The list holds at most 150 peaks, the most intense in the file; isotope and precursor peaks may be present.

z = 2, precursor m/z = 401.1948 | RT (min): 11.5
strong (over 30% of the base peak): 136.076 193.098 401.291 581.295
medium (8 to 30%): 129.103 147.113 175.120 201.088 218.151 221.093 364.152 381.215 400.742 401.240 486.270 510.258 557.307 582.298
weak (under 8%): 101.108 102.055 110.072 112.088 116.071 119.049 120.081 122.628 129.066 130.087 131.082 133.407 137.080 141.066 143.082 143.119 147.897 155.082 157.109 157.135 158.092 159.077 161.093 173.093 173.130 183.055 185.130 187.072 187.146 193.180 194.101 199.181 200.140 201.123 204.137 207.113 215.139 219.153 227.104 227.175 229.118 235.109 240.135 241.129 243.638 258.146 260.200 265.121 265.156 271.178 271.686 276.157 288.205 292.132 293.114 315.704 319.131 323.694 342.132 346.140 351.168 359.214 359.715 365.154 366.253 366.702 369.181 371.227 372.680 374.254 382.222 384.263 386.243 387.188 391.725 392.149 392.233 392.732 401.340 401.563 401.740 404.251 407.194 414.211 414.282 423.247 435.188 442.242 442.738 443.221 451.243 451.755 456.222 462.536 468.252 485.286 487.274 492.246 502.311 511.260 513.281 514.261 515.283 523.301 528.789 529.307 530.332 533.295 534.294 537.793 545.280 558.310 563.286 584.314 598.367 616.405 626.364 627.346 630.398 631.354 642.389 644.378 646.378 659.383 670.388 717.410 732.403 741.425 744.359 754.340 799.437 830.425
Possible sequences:
1) GYAEYAK | 0.99
Formula: C37H52N8O12; Calculated mass: 800.3705 Da; Intensity explained: 57%; Cleavages seen: 6 of 6; From protein: High-affinity branched chain amino acid ABC transporter, periplasmic branched chain amino acid-binding protein (DVU_0547, Q72EN0); Protein positions: 179-185; Species: Nitratidesulfovibrio vulgaris
Marked peaks: 101.108 [Imm-K]; 102.055 [Imm-E]; 129.103 [y1-H2O+]; 130.087 [y1-NH3+]; 136.076 [Imm-Y]; 137.080 [Imm-Y M+1]; 147.113 [y1+]; 173.093 [internal-AE-CO]; 193.098 [a2+]; 194.101 [a2+ M+1]; 200.140 [y2-H2O+]; 201.088 [internal-AE]; 201.123 [y2-NH3+]; 207.113 [internal-YA-CO]; 218.151 [y2+]; 219.153 [y2+ M+1]; 221.093 [b2+]; 235.109 [internal-YA]; 265.121 [internal-EY-CO]; 292.132 [b3+]; 293.114 [internal-EY]; 346.140 [internal-YAE-H2O]; 364.152 [internal-YAE]; 365.154 [internal-YAE M+1]; 372.680 [y6++]; 381.215 [y3+]; 382.222 [y3+ M+1]; 435.188 [internal-AEYA]; 492.246 [y4-H2O+]; 510.258 [y4+]; 511.260 [y4+ M+1]; 563.286 [y5-H2O+]; 581.295 [y5+]; 582.298 [y5+ M+1]; 744.359 [y6+]
Probable co-eluting peptide: TRLDALEKEK, charge 3, m/z 401.57; its peaks: 276.157 [y2+]; 404.251 [y3+]; 486.270 [b4+]; 533.295 [y4+]; 557.307 [b5+]; 646.378 [y5+]; 670.388 [b6+]; 799.437 [b7+]

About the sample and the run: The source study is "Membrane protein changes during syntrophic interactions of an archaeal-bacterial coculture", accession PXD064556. Species listed for the study: Nitratidesulfovibrio vulgaris str. Hildenborough and Methanococcus maripaludis S2. Sample details: material: whole cells; medium: CCMA medium, anaerobic, 37 °C; time: stationary phase. The digesting enzyme was trypsin. Data were collected with HCD fragmentation on Orbitrap Exploris 480.